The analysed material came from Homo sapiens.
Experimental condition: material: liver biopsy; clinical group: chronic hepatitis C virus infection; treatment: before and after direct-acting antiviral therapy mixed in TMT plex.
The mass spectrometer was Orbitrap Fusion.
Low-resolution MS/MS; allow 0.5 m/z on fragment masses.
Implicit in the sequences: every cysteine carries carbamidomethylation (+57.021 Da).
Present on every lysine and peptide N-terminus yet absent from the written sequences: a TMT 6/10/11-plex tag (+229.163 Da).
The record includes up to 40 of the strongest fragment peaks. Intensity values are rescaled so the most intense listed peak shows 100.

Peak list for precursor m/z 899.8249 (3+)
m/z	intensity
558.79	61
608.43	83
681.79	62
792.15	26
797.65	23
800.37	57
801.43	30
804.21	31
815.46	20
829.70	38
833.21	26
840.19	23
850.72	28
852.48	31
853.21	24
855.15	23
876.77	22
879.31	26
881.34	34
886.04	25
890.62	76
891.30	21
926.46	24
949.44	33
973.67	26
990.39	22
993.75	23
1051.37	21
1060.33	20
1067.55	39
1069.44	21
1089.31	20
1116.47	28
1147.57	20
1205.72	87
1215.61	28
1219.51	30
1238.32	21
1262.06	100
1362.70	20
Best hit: unassigned